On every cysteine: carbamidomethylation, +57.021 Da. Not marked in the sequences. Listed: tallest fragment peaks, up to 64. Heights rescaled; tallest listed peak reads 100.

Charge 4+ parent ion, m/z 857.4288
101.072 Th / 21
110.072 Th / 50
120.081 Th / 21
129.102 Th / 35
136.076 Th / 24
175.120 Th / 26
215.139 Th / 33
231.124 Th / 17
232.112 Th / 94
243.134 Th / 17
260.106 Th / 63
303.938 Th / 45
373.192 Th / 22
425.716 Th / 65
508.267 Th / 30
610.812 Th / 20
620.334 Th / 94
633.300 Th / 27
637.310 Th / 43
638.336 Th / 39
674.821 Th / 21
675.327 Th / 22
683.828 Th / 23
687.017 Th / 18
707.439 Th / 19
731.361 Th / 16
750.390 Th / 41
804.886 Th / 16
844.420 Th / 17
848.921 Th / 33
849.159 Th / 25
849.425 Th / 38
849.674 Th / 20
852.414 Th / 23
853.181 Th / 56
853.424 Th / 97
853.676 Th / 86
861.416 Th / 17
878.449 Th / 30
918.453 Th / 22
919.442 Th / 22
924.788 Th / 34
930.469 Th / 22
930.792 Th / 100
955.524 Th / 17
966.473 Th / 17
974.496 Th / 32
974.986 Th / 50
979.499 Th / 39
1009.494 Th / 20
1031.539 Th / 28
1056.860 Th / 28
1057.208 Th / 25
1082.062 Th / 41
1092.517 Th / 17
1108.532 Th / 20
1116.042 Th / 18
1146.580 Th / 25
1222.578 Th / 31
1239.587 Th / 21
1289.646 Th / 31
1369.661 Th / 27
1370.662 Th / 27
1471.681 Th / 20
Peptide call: CVIKHPN[+0.9840]GTQETILLNHTFNETQIEWFR (90%)
Theoretical neutral mass: 3425.6827 Da | Precursor mass error: +1.0 ppm | Protein match: Aconitate hydratase, mitochondrial (Aco2, Q99KI0) | Observed mass: 3425.686 Da | Stretches of unproven order: C1-V2, K4-H5, P6-N7, G8-E11, N16-T18, W26-F27
Annotation: 101.07 (imm Q) | 110.07 (imm H) | 120.08 (imm F) | 175.12 (y1) | 215.14 (int. TI) | 232.11 (a2) | 243.13 (int. IE) | 260.11 (b2) | 373.19 (b3) | 425.72 (b7^2+) | 508.27 (y3) | 620.33 (b5-18) | 633.30 (b11^2+) | 637.31 (y4) | 638.34 (b5) | 674.82 (b12-18^2+) | 675.33 (b12-18^2+ M+1) | 683.83 (b12^2+) | 731.36 (b13-18^2+) | 750.39 (y5) | 852.41 (y13-18^2+) | 853.18 (parent-17^4+) | 861.42 (y13^2+) | 878.45 (y6) | 930.47 (y23^3+) | 930.79 (b24^3+) | 974.50 (y15^2+) | 979.50 (y7) | 1108.53 (y8) | 1222.58 (y9) | 1369.66 (y10) | 1370.66 (y10 M+1)

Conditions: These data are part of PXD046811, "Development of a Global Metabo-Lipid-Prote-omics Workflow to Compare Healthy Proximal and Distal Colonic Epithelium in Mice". The sample analysed here came from Mus musculus. Sample conditions: genotype: wild type; health: healthy. The enzyme used for digestion was trypsin. Recorded with HCD fragmentation (instrument: Q Exactive HF-X).